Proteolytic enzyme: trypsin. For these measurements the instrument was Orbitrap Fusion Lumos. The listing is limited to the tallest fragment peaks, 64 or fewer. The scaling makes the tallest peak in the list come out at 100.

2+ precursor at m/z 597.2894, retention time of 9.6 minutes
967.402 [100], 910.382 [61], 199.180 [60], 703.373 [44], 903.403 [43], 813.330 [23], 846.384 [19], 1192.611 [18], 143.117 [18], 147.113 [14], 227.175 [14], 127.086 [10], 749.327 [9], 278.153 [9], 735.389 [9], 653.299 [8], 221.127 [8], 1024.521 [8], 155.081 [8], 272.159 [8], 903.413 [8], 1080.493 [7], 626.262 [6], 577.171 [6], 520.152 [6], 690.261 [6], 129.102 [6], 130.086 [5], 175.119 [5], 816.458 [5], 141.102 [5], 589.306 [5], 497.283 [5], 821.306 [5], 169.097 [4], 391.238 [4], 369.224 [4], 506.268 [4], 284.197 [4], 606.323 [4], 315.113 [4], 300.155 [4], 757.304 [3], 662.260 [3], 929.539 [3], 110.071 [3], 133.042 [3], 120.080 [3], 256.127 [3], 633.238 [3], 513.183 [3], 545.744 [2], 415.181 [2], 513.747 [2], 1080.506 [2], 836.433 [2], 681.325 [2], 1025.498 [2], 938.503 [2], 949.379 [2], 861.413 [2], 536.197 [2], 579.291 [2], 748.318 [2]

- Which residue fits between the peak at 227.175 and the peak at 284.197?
  For a gap of 57.022, the match is glycine (G), with residue mass 57.021.

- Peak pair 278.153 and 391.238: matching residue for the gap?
  The gap comes to 113.085. The residue that fits is leucine or isoleucine (L/I), residue mass 113.084.

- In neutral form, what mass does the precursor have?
  In daltons, 1192.564, from (m/z − 1.00728) × 2.

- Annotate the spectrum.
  {"967.402": "y8+", "910.382": "y7+", "199.180": "a2+", "903.403": "y8-CH4SO+", "813.330": "y6+", "846.384": "y7-CH4SO+", "147.113": "y1+", "227.175": "b2+", "127.086": "internal-GP-CO", "749.327": "y6-CH4SO+", "278.153": "y2+", "653.299": "y5+", "155.081": "internal-GP", "1080.493": "y9+", "520.152": "internal-PC(+57.02)M(+15.99)D", "129.102": "y1-H2O+", "130.086": "y1-NH3+", "391.238": "y3+", "506.268": "y4+", "284.197": "b3+", "315.113": "internal-GPC(+57.02)", "133.042": "C(cam) immonium", "633.238": "internal-PC(+57.02)M(+15.99)DI"}

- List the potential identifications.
  LLGPC(+57.02)M(+15.99)DIMK
Conf.: 99%